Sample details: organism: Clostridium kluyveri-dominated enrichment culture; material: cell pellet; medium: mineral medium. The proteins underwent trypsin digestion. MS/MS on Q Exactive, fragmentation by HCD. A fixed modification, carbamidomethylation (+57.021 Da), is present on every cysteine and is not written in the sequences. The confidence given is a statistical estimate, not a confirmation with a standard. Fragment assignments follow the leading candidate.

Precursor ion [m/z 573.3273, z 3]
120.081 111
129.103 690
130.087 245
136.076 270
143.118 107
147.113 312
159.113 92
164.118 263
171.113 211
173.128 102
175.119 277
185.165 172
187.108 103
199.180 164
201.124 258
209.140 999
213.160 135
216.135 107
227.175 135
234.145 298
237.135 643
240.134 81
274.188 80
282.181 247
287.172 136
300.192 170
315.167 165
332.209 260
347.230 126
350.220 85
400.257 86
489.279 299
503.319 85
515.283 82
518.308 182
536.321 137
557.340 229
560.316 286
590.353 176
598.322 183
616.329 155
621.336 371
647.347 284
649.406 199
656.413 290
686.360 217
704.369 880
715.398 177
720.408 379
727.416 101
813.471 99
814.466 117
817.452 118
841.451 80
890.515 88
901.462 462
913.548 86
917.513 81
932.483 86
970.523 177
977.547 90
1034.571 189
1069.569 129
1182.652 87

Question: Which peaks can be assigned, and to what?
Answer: 147.113 y1 +K; 234.145 y2 +S; 347.230 y3 +L; 503.319 y5 +GV; 590.353 y6 +S; 727.416 y7 +H; 841.451 y8 +N; 1069.569 y10 +VE; 1182.652 y11 +L; 237.135 b2 +HV; 350.220 b3 +L; 536.321 b5 +SV; 649.406 b6 +L; 129.103 y1-H2O; 130.087 y1-NH3; 216.135 y2-H2O; 332.209 b3-H2O; 518.308 b5-H2O; 209.140 a2; 282.181 VLS-H2O internal; 300.192 VLS internal

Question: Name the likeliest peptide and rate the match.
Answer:
1) HVLSVLVENHSGVLSK (firm)